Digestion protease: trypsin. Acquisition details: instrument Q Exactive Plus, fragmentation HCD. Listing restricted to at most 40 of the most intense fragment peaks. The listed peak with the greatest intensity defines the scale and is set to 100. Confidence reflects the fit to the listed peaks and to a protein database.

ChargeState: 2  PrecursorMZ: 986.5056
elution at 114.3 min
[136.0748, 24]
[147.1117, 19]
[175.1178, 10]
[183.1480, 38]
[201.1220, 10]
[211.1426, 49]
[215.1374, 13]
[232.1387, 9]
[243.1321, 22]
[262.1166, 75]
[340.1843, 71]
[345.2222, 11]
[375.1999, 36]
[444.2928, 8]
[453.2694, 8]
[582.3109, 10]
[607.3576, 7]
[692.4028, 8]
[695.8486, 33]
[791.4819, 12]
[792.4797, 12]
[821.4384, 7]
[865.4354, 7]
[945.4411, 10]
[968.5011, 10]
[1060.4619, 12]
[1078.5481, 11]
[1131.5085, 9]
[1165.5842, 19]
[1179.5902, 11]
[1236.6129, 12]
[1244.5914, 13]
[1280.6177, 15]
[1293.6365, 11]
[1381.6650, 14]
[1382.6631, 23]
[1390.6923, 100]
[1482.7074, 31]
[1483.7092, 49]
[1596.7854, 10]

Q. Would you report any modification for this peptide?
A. The answer is no.

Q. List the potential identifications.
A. LEPLEPGGPNFEFVDAIK
Match probability: 0.99

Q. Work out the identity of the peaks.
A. {"y1": 147.1117, "internal PL-CO": 183.1480, "internal PL": 211.1426, "a2": 215.1374, "b2": 243.1321, "internal NF": 262.1166, "b3": 340.1843, "b4": 453.2694, "b5": 582.3109, "y13^2": 695.8486, "y7": 821.4384, "y16^2": 865.4354, "y8": 968.5011, "y10": 1179.5902, "y11": 1236.6129, "b12": 1280.6177, "y12": 1293.6365, "y13": 1390.6923}

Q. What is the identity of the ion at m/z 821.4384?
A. The ion observed at m/z 821.4384 is y7. It represents the last 7 residues (EFVDAIK), charge 1+.

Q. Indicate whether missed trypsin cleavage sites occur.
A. Zero missed sites.

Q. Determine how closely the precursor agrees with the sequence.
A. We calculate m/z 986.5067, so the error is -1.2 ppm.